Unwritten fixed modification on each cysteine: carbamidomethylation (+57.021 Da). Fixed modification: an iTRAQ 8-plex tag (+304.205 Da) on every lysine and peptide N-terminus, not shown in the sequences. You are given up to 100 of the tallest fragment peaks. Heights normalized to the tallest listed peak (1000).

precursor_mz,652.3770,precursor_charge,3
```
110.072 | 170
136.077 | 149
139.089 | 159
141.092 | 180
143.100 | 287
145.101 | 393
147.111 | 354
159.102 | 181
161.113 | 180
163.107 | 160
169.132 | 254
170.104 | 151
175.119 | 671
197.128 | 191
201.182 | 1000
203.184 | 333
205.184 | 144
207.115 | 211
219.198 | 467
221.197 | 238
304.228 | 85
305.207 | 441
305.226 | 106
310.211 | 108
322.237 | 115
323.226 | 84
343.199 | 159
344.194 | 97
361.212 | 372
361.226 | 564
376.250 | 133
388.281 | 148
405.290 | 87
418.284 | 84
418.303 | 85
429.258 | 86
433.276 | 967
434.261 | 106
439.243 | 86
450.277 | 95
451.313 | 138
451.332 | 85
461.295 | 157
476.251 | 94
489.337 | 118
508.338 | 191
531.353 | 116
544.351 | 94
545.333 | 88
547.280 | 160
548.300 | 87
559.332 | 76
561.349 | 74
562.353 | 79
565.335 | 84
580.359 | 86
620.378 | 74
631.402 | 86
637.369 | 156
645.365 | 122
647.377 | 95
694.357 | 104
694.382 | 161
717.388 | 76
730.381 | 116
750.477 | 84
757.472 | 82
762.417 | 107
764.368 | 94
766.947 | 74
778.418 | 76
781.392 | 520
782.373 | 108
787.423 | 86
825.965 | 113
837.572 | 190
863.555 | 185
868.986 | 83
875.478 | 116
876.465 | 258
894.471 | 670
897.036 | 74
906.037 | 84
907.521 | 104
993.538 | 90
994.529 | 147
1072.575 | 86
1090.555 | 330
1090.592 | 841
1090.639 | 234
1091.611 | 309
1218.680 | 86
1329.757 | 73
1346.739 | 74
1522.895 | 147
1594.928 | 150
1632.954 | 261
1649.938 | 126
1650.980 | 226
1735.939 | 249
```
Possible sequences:
  QKPVISFADSVR - 99%
Modified residues: only the fixed ones | Molecular formula: C74[13C]14H147N23[15N]2O24 | Calculated monoisotopic mass: 1954.1461 Da | Mass error: -18.9 ppm | Explained intensity: 31% | Backbone bonds with an ion: 10 of 11 | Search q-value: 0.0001 | Neutral mass: 1954.109 Da | Residues the ladder does not order: S10-V11
Interpreted peaks: y1 = 175.119, y3 = 361.226, y4 = 476.251, y5 = 547.280, y6 = 694.357, y7 = 781.392, y8 = 894.471, y9 = 993.538, y10 = 1090.592, y11 = 1522.895, b1 = 433.276, b4++ = 531.353, b6++ = 631.402, b9 = 1594.928, y3-NH3 = 344.194, y7-NH3 = 764.368, y8-H2O = 876.465, y10-H2O = 1072.575, a2 = 837.572, int. PVI = 310.211

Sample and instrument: The sample was prepared from Arachis hypogaea. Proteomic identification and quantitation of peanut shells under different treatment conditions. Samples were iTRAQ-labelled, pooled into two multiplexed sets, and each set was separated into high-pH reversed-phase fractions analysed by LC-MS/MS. Experimental condition: run type: fraction series; material: shell; extract: high-pH reversed-phase peptide fraction; itraq channels: mixed treatment conditions. Digested with trypsin. The instrument was TripleTOF 5600.